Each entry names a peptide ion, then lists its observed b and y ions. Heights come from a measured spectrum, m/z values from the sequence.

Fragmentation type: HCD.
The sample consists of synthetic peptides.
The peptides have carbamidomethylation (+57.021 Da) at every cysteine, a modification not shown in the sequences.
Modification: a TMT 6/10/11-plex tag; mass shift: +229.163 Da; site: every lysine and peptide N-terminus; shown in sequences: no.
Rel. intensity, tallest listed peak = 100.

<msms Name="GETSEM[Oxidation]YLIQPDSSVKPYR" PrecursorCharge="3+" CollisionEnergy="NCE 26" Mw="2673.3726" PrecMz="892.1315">
<MZ>533.32 639.36 703.39 880.39 1277.71</MZ>
<y>100 40 20 20 20</y>
<assignment>"y7²⁺" "y9²⁺" "y10²⁺" "b6" "y9"</assignment>
</msms>

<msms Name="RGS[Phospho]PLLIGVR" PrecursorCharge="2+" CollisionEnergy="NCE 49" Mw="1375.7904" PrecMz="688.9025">
<MZ>175.12 274.19 331.21 384.26 386.27 410.72 443.29 444.29 557.38 670.46 767.51</MZ>
<y>100 7 17 2 35 2 10 15 9 4 19</y>
<assignment>"y1" "y2" "y3" "y7²⁺" "b1" "b5²⁺" "b2" "y4" "y5" "y6" "y7"</assignment>
</msms>

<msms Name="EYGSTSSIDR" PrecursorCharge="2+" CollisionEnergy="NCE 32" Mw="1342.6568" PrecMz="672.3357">
<MZ>175.12 290.15 359.21 403.23 490.26 522.28 577.29 579.30 666.33 678.34 765.37 767.38 822.40 854.41 941.44 985.46 1054.53 1169.55</MZ>
<y>100 4 35 1 2 12 4 7 8 3 5 11 18 11 24 37 11 68</y>
<assignment>"y1" "y2" "b1" "y3" "y4" "b2" "y5" "b3" "b4" "y6" "y7" "b5" "y8" "b6" "b7" "y9" "b8" "b9"</assignment>
</msms>

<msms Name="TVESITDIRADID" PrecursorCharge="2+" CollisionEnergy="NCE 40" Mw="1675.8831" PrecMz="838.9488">
<MZ>247.13 331.22 430.29 559.33 589.29 622.86 646.36 702.38 715.89 759.45 975.52 1088.60 1118.57</MZ>
<y>6 44 17 28 8 6 28 100 22 14 63 7 8</y>
<assignment>"y2" "b1" "b2" "b3" "y5" "b9²⁺" "b4" "y6" "b11²⁺" "b5" "b7" "b8" "y10"</assignment>
</msms>

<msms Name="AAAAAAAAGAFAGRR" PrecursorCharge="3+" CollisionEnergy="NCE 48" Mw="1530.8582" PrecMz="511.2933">
<MZ>175.12 230.14 301.21 303.68 331.22 339.20 367.71 372.24 388.24 403.23 438.74 443.28 459.28 474.26 509.78 514.32 585.36 606.35 656.39 677.38 727.43 734.41 798.47 805.44 855.49 876.48</MZ>
<y>64 3 23 5 2 3 4 33 2 4 2 67 4 1 1 100 81 4 30 1 6 3 1 2 1 1</y>
<assignment>"y1" "y4²⁺" "b1" "y5²⁺" "y2" "y6²⁺" "y7²⁺" "b2" "y3" "y8²⁺" "y9²⁺" "b3" "y4" "y10²⁺" "y11²⁺" "b4" "b5" "y5" "b6" "y6" "b7" "y7" "b8" "y8" "b9" "y9"</assignment>
</msms>

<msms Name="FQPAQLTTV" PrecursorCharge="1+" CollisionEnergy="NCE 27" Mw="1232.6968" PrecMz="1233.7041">
<MZ>377.24 505.30 561.32 602.35 673.39 729.41 801.45 857.47 914.53 1015.58 1116.63</MZ>
<y>16 100 3 5 34 33 66 11 73 44 26</y>
<assignment>"b1" "b2" "y5" "b3" "b4" "y7" "b5" "y8" "b6" "b7" "b8"</assignment>
</msms>

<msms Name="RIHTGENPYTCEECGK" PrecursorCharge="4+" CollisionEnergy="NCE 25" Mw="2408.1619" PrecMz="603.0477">
<MZ>217.15 297.17 318.71 346.53 361.69 376.28 378.88 426.21 433.23 433.30 462.27 466.92 506.23 519.29 556.75 563.27 567.81 593.33 606.29 649.35 659.63 699.87 722.37 779.89 844.41 851.41 908.93 1011.44 1012.46 1112.49</MZ>
<y>1 34 1 4 7 15 6 2 6 87 2 26 12 73 5 13 7 100 22 74 4 64 35 29 60 14 54 10 3 7</y>
<assignment>"y2²⁺" "y3²⁺" "b3²⁺" "b7³⁺" "y4²⁺" "y1" "b8³⁺" "y5²⁺" "b9³⁺" "y2" "b6²⁺" "b10³⁺" "y6²⁺" "b7²⁺" "y7²⁺" "b12³⁺" "b8²⁺" "y3" "b13³⁺" "b9²⁺" "b14³⁺" "b10²⁺" "y4" "b11²⁺" "b12²⁺" "y5" "b13²⁺" "y6" "y15²⁺" "y7"</assignment>
</msms>

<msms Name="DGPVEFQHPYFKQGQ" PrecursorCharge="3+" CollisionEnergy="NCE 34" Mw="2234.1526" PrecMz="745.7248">
<MZ>147.08 204.10 332.16 345.20 402.22 499.27 548.80 570.29 598.34 617.33 618.81 681.36 689.41 727.38 836.48 874.45 945.99 999.55 1002.51 1096.60 1139.57 1233.66</MZ>
<y>18 1 2 47 18 6 24 11 40 7 3 3 22 100 26 44 3 17 66 63 9 4</y>
<assignment>"y1" "y2" "y3" "b1" "b2" "b3" "y7²⁺" "b8²⁺" "b4" "y8²⁺" "b9²⁺" "y9²⁺" "y4" "b5" "y5" "b6" "y14²⁺" "y6" "b7" "y7" "b8" "y8"</assignment>
</msms>

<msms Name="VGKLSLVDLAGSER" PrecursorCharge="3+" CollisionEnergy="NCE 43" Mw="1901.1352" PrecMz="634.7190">
<MZ>175.12 304.16 329.24 372.26 386.26 391.19 428.80 448.22 472.32 519.25 528.86 578.40 632.34 635.91 692.45 727.97 743.52 747.36 756.48 758.95 787.46 800.00 846.43 864.52 959.52 1046.55 1159.63</MZ>
<y>68 7 23 15 8 4 14 11 44 13 30 12 75 100 11 5 1 12 5 2 11 1 7 3 4 8 5</y>
<assignment>"y1" "y2" "b1" "b3²⁺" "b2" "y3" "b4²⁺" "y4" "b5²⁺" "y5" "b6²⁺" "b7²⁺" "y6" "b8²⁺" "b9²⁺" "b10²⁺" "b3" "y7" "b11²⁺" "y12²⁺" "y13²⁺" "b12²⁺" "y8" "b13²⁺" "y9" "y10" "y11"</assignment>
</msms>

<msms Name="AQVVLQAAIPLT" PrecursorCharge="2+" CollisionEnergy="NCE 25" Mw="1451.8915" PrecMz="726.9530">
<MZ>233.15 330.20 443.29 528.33 627.40 740.49 868.55 939.58 1010.62 1123.70</MZ>
<y>4 100 3 2 10 8 7 8 42 75</y>
<assignment>"y2" "y3" "y4" "b3" "b4" "b5" "b6" "b7" "b8" "b9"</assignment>
</msms>

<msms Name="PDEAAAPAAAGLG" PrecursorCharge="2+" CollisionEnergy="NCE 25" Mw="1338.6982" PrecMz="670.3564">
<MZ>189.12 246.14 317.18 388.22 442.25 556.31 627.35 642.33 713.37 784.40 952.49 1023.53 1094.57 1151.59</MZ>
<y>9 5 7 3 1 13 1 1 13 100 14 12 11 28</y>
<assignment>"y2" "y3" "y4" "y5" "b2" "y7" "y8" "b4" "b5" "b6" "b8" "b9" "b10" "b11"</assignment>
</msms>

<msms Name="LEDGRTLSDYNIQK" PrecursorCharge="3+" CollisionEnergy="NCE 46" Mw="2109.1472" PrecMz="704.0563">
<MZ>343.25 376.28 400.73 451.25 472.30 504.33 551.31 587.32 608.82 617.42 644.35 690.35 731.46 747.38 762.42 800.45 884.46 894.52 1216.64</MZ>
<y>49 100 17 5 44 70 6 89 61 21 19 6 12 22 4 5 23 13 12</y>
<assignment>"b1" "y1" "b5²⁺" "b6²⁺" "b2" "y2" "b8²⁺" "b3" "b9²⁺" "y3" "b4" "b10²⁺" "y4" "b11²⁺" "y11²⁺" "b5" "y13²⁺" "y5" "b9"</assignment>
</msms>